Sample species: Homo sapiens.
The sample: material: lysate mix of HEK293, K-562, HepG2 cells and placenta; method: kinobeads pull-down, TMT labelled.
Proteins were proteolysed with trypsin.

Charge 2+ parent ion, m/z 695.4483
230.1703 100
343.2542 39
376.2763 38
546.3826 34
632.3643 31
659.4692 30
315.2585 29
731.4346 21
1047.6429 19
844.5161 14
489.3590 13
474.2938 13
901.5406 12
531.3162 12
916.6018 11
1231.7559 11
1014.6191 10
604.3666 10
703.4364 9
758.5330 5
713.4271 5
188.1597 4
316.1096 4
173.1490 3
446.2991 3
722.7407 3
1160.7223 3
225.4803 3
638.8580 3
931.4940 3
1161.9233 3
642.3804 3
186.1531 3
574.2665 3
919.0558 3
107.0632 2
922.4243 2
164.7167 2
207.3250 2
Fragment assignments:
230.1703: cleaved tag
315.2585: a(1)
343.2542: b(1)
376.2763: y(1)
446.2991: a(2)
474.2938: b(2)
489.3590: y(2)
531.3162: b(3)
546.3826: y(3)
604.3666: a(4)
632.3643: b(4)
659.4692: y(4)
703.4364: a(5)
713.4271: b(5)-18
731.4346: b(5)
758.5330: y(5)
844.5161: b(6)
901.5406: b(7)
916.6018: y(7)
1014.6191: b(8)
1047.6429: y(8)
Putative peptide: (tmt)-IMGTVLGIK(tmt)
Conf.: near certain, 99%
Modifications: a TMT 6/10/11-plex tag on the N-terminus and a TMT 6/10/11-plex tag on K9
Molecular formula: C58[13C]8H118N12[15N]2O15S
Mass error: -0.7 ppm
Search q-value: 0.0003
Source protein: Mitogen-activated protein kinase kinase kinase 4 (MAP3K4, Q9Y6R4)
Position in protein: 409-417
Taxon: Homo sapiens